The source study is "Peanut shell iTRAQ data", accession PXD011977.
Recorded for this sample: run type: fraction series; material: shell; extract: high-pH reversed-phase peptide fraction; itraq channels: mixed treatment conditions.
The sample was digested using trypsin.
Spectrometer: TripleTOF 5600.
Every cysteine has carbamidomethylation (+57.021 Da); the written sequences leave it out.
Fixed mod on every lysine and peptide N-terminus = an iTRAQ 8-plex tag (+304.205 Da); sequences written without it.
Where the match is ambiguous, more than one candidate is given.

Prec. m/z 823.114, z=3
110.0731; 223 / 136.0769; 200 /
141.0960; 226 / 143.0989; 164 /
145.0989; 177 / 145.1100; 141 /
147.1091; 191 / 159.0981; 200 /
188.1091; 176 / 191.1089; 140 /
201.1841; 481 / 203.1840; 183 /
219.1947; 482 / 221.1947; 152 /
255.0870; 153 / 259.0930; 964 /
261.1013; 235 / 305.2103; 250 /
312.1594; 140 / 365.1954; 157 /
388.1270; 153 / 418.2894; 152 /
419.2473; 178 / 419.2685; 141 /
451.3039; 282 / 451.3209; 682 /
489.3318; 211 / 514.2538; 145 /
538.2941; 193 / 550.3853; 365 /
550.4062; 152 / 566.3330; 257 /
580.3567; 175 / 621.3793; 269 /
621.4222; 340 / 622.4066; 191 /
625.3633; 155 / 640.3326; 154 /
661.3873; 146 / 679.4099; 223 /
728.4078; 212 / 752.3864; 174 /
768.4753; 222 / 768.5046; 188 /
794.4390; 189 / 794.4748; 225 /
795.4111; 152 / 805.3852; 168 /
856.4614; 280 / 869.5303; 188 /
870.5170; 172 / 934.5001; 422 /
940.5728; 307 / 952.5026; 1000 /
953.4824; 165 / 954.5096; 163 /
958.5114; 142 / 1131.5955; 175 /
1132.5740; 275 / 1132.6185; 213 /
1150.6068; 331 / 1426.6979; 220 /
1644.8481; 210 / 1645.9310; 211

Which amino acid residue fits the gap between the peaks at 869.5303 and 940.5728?
They sit 71.0425 apart, and that matches alanine (A) (residue mass 71.0371).

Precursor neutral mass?
2466.320 Da, the result of (m/z minus 1.00728) times 3.

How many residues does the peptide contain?
17 residues long.

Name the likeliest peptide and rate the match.
NFIDGTPTFETATFAVK
How sure: confident, 99%

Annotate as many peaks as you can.
- y1, 451.3209
- y2, 550.3853
- y3, 621.4222
- y4, 768.5046
- y5, 869.5303
- y6, 940.5728
- b1, 419.2473
- b2, 566.3330
- b3, 679.4099
- b4, 794.4390
- b6, 952.5026
- b8, 1150.6068
- b10, 1426.6979
- b3-H2O, 661.3873
- b6-H2O, 934.5001
- b8-H2O, 1132.5740
- intact tag, 305.2103

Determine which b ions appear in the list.
b1, b2, b3, b4, b6, b8 and b10.

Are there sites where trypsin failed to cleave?
Zero missed sites.